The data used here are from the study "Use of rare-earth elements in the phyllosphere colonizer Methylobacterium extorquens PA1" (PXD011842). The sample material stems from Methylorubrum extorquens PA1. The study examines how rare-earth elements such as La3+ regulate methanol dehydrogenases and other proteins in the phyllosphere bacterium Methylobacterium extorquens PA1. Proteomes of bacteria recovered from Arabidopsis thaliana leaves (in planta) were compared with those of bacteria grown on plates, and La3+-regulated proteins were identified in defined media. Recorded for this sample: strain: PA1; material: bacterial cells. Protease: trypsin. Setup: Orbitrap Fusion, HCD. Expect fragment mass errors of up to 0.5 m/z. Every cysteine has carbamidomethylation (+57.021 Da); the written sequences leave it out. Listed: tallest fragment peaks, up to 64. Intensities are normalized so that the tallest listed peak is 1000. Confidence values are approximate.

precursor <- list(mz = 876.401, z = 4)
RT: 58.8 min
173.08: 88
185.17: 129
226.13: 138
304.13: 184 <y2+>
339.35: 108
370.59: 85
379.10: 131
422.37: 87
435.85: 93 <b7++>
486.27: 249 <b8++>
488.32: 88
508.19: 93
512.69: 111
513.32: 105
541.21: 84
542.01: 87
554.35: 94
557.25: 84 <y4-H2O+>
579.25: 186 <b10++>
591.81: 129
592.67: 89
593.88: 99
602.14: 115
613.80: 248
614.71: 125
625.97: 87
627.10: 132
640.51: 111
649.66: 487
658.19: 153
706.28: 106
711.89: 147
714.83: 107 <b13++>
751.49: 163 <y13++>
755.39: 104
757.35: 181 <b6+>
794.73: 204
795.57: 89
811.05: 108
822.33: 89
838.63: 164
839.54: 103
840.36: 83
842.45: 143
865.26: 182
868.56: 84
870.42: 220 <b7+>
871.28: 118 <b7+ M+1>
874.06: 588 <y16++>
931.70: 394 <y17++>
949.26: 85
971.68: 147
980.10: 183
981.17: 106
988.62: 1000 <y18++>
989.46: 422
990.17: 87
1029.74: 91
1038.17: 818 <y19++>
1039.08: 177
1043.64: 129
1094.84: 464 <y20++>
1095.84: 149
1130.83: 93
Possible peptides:
  MDREPQITADSALVNDASSTGFSQGYEGRDER (good)
Mods: none | Elemental formula: C143H224N44O57S | Taxon: Methylorubrum extorquens | Precursor neutral mass: 3501.575 Da